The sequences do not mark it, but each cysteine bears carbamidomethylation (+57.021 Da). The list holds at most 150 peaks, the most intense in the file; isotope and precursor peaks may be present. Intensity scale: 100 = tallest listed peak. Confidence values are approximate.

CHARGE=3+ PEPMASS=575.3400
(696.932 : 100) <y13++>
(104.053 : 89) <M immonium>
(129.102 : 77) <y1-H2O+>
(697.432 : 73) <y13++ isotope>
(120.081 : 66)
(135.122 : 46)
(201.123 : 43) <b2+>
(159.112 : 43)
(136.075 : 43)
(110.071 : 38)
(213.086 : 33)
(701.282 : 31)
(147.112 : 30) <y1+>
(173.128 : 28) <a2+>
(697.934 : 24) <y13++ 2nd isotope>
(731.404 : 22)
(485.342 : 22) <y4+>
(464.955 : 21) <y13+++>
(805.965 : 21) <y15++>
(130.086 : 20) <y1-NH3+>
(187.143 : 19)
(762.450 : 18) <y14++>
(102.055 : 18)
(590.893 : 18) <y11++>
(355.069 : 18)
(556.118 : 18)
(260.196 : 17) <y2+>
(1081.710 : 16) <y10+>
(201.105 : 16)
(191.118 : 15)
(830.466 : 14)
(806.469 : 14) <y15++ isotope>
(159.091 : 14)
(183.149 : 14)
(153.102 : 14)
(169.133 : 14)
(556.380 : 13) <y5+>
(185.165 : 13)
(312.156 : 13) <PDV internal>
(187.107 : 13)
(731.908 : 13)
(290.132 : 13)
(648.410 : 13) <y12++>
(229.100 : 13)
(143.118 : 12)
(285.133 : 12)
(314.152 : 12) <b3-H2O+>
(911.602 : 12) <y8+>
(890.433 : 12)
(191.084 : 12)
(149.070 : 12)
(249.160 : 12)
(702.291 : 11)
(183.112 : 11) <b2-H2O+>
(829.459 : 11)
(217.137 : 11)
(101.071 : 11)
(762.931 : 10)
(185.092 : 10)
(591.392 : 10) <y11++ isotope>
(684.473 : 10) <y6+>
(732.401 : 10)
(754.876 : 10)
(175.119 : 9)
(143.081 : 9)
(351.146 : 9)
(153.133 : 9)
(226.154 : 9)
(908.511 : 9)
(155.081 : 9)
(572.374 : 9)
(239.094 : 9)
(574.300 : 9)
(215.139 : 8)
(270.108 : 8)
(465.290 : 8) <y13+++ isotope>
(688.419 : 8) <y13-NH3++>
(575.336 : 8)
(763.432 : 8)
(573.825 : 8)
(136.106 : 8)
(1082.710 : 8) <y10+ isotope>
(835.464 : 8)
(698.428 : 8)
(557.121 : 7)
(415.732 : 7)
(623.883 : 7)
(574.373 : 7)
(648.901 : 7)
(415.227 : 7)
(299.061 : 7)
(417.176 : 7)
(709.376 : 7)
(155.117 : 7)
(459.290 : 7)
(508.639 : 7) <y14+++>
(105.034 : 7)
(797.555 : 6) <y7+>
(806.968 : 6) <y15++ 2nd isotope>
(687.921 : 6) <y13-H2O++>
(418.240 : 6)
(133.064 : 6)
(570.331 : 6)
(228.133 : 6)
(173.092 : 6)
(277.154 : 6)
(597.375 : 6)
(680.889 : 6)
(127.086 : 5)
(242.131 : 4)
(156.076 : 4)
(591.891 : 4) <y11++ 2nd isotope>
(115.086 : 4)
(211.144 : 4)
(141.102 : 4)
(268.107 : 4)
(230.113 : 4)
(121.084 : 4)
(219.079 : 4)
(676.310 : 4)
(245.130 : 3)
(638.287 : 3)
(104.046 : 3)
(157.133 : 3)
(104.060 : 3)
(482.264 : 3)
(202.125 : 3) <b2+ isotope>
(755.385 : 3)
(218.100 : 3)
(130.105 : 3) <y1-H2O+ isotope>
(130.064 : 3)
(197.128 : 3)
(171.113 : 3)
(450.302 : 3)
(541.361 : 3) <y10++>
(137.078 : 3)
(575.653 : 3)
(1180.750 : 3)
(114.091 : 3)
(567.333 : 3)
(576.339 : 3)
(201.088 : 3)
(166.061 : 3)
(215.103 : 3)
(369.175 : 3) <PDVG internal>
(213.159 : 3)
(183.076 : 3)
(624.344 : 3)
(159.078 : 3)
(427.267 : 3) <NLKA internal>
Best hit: ISMPDVGLNLKAPKLK
Match confidence: 99%
Modifications: none | Molecular formula: C78H138N20O21S | Theoretical neutral mass: 1723.0066 Da | Precursor mass error: -4.9 ppm | Source protein: Neuroblast differentiation-associated protein AHNAK (AHNAK, Q09666) | Location: 1579-1594 | Taxon: Homo sapiens | Observed mass: 1722.998 Da | Order not fixed by the main ion series: G7-L8, P13-K14

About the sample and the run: In terms of species, the sample is from Homo sapiens. Digested with trypsin. The experiment used HCD for fragmentation.